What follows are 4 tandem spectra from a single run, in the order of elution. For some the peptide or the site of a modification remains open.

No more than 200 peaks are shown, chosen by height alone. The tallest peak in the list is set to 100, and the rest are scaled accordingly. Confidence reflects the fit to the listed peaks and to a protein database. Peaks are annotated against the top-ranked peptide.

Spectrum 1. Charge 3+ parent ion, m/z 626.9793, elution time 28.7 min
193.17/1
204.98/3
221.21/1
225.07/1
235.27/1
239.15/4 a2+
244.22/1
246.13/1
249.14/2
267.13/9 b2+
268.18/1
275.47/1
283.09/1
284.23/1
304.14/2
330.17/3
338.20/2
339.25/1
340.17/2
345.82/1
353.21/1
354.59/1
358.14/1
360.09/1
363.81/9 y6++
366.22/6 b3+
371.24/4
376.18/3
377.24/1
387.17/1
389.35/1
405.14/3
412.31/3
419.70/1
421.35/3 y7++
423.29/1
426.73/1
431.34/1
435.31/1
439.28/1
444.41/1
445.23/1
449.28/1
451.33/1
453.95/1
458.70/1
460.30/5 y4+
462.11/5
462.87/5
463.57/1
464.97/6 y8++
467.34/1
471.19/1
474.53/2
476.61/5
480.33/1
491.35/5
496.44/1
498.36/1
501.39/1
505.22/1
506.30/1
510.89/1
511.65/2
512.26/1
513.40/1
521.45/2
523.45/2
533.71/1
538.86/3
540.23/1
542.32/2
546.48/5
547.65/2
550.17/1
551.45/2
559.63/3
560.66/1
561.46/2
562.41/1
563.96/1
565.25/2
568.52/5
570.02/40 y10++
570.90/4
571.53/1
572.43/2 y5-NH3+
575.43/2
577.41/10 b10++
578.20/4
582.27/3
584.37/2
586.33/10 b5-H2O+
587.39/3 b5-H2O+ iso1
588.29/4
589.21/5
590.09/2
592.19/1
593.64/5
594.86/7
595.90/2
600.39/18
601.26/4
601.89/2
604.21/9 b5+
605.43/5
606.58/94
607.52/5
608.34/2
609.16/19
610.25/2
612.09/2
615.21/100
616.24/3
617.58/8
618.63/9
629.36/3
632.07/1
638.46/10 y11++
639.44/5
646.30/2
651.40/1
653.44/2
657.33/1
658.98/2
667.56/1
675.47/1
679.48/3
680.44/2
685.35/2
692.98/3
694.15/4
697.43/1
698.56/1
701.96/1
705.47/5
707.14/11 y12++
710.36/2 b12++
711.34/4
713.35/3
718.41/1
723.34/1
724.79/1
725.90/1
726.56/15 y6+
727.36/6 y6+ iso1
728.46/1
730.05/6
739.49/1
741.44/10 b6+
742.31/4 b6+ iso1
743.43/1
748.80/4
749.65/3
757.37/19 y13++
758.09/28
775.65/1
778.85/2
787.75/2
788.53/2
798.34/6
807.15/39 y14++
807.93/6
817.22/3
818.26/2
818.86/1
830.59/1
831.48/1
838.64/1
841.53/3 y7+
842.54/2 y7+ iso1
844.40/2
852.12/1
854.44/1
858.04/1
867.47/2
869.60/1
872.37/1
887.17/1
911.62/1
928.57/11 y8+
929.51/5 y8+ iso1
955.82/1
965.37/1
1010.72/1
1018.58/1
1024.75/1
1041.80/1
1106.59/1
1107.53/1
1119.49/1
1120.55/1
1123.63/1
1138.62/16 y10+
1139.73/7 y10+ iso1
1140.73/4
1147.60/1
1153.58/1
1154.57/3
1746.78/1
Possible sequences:
1) (fo)-THVTHHPISDHEATLR | tentative, 40%
2) (fo)-THVTHHPLSDHEATLR | tentative, 40%
3) T(fo)HVTHHPISDHEATLR | doubtful, 5%

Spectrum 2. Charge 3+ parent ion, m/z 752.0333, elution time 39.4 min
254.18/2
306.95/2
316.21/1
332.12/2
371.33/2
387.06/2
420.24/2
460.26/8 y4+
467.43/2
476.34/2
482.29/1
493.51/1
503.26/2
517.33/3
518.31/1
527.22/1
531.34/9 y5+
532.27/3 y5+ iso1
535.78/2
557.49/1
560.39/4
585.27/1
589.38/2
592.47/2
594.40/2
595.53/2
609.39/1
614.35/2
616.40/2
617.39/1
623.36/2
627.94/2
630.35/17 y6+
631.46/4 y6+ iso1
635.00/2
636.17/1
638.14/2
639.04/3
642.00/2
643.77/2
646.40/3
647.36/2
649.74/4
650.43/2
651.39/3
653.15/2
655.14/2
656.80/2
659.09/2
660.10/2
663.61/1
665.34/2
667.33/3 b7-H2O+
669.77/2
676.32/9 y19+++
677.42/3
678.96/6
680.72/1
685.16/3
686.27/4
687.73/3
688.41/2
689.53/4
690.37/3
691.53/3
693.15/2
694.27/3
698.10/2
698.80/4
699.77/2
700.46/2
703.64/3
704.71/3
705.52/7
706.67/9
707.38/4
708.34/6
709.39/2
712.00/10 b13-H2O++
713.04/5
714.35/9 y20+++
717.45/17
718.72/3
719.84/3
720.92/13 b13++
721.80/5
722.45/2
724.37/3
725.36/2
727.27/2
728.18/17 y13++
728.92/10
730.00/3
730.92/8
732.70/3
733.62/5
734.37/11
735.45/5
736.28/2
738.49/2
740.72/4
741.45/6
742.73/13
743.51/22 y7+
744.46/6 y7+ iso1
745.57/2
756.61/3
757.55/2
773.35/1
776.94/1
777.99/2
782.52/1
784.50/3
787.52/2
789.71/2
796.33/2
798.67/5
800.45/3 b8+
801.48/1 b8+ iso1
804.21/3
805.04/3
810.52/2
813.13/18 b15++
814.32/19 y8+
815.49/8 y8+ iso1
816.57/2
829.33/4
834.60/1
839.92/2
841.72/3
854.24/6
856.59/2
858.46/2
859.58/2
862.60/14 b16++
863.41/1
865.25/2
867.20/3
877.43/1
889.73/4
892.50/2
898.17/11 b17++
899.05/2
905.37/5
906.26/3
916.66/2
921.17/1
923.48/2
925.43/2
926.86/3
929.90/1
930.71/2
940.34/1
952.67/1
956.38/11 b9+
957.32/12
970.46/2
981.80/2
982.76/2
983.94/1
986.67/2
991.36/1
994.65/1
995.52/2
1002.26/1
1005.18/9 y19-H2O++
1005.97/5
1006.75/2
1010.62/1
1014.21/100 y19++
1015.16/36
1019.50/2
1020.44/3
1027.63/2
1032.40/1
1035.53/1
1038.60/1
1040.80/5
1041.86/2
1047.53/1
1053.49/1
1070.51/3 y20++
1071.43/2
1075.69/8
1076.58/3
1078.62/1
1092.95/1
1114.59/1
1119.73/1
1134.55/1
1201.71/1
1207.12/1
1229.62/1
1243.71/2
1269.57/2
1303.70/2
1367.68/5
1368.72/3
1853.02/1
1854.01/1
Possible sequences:
1) NIDDGT(-h2o)SDRPYSHALVAGIDR | doubtful, 30%
2) NIDDGTSDRPYS(-h2o)HALVAGIDR | doubtful, 20%
3) NIDDGTS(-h2o)DRPYSHALVAGIDR | doubtful, 15%
4) NIDDGTSD(-h2o)RPYSHALVAGIDR | doubtful, 15%
Same sequence; the site is what is uncertain.

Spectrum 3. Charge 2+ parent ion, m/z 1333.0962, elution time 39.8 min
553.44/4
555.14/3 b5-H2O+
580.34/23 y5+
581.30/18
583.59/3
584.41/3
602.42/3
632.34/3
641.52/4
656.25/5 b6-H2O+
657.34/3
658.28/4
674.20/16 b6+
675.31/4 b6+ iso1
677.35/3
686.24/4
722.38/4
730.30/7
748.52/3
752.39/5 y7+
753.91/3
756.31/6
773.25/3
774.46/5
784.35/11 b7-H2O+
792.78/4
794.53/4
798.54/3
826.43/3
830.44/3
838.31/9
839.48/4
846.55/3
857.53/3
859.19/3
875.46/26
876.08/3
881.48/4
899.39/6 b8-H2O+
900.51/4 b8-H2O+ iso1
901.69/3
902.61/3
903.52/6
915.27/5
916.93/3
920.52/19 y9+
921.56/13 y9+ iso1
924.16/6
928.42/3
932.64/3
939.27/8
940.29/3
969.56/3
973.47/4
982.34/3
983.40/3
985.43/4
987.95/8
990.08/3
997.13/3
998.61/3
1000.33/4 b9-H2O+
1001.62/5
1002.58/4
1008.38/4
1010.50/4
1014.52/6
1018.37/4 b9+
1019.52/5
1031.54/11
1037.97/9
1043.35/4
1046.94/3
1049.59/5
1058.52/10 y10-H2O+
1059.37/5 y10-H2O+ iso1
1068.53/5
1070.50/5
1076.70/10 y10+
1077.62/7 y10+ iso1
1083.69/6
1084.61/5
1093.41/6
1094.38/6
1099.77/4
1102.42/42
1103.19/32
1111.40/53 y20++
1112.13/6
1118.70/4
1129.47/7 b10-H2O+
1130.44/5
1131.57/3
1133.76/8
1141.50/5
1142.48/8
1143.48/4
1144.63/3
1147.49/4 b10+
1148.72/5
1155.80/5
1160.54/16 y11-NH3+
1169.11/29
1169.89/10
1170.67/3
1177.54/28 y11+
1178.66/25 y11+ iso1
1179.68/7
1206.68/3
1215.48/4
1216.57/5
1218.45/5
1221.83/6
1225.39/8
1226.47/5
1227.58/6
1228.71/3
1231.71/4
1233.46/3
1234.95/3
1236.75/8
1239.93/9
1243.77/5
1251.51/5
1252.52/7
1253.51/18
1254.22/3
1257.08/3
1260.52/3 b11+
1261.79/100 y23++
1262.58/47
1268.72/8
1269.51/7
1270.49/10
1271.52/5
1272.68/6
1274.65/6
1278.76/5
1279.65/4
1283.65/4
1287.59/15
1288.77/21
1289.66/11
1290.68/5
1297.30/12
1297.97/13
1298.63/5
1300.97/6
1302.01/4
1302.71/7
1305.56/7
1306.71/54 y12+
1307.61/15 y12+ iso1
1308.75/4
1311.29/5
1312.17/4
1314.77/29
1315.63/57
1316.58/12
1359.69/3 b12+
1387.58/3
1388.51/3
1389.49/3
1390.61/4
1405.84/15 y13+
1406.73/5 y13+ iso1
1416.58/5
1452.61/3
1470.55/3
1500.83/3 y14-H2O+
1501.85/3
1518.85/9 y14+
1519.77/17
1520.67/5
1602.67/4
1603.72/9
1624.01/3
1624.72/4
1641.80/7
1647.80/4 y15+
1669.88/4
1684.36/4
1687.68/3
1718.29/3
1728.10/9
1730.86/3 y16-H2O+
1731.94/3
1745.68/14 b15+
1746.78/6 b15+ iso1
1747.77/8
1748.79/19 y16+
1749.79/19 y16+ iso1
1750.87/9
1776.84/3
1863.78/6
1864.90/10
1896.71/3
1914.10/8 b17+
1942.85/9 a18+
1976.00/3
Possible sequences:
1) (fo)-DGEDQTQDTELVETRPAGDGTFQK | leaning, 70%

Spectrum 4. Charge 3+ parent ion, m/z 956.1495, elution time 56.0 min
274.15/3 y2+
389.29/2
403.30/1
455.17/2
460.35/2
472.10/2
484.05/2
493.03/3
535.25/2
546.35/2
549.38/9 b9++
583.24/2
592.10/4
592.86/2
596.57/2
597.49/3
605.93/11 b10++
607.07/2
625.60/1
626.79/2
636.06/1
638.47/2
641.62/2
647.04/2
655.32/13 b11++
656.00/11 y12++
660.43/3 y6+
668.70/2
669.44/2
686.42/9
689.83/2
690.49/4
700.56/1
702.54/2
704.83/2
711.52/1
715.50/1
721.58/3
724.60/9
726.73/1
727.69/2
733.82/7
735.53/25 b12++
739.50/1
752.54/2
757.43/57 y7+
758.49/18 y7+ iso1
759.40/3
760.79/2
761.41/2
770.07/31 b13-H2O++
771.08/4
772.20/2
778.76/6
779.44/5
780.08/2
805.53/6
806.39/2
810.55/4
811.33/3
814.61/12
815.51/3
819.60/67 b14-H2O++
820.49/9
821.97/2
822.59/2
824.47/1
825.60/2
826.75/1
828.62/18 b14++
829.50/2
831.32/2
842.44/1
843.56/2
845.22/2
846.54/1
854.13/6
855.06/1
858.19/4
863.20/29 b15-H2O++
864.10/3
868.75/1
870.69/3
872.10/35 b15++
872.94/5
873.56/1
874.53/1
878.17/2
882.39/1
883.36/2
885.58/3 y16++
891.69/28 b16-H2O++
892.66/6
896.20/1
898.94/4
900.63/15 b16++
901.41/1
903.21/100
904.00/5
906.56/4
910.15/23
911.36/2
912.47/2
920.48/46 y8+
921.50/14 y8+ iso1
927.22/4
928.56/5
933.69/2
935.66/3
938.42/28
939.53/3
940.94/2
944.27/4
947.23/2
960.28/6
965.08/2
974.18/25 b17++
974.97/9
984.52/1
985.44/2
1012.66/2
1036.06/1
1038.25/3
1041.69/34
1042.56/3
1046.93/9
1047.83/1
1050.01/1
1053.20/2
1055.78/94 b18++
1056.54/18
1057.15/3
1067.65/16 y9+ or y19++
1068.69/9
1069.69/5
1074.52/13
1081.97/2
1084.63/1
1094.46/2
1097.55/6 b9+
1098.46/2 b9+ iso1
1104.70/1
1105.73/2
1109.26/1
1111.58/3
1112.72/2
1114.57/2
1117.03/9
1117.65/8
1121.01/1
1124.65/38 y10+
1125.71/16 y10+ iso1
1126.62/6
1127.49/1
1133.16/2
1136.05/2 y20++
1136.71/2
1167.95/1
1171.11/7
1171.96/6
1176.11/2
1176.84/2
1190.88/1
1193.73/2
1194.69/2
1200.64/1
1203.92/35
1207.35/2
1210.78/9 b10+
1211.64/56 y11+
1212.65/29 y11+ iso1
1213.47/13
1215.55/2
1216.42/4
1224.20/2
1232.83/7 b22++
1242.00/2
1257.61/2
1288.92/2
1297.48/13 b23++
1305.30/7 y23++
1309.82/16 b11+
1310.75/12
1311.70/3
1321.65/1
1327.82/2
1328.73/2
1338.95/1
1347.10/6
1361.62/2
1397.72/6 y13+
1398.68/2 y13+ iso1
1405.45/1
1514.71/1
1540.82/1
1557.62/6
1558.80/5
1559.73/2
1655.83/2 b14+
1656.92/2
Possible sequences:
1) (fo)-TQPLQHHNLLVC(cam)SVSGFYPGSIEVR | tentative, 45%
2) T(fo)QPLQHHNLLVC(cam)SVSGFYPGSIEVR | doubtful, 30%
Same sequence; the site is what is uncertain.

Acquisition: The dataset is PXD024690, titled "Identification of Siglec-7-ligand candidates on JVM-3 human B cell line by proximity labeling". Source species: Homo sapiens. Experimental condition: strain: JVM-3; material: cells; treatment: Siglec-7-Fc bait; extract: streptavidin pull-down of proximity-biotinylated proteins. Protein cleavage by trypsin. MS2 spectra: CID, acquired on LTQ Orbitrap Elite. Fragment m/z values are accurate only to about 0.5.